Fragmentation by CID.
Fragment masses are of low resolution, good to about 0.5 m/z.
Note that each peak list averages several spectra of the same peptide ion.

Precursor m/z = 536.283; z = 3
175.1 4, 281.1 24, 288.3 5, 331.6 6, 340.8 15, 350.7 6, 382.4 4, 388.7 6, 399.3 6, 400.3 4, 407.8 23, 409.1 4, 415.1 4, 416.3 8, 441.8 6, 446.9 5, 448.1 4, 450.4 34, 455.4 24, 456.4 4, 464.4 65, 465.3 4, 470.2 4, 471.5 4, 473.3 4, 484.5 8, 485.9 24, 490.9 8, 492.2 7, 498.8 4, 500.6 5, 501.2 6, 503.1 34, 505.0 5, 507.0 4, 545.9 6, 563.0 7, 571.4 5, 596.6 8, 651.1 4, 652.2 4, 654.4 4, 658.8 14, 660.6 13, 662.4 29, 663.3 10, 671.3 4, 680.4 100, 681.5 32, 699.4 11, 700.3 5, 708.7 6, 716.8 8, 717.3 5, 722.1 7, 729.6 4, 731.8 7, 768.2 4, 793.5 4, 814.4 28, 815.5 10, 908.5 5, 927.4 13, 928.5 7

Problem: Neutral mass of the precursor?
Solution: 1605.827 Da = 3 × (m/z − 1.00728).

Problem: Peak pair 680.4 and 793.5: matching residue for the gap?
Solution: Gap 113.1: leucine or isoleucine (L/I), residue mass 113.1.

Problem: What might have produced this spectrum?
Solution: VREWQDIYTQLR
How sure: 99%

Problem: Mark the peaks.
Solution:
y1	175.1
y2	288.3
y3	416.3
y5	680.4
y5++	340.8
y6	793.5
y7	908.5
b4	571.4
b5	699.4
b6	814.4
b6++	407.8
b7	927.4
b7++	464.4
b8++	545.9
b10++	660.6
y5-H2O	662.4
y5-H2O isotope	663.3
y5 isotope	681.5
b5 isotope	700.3
b6 isotope	815.5
b7 isotope	928.5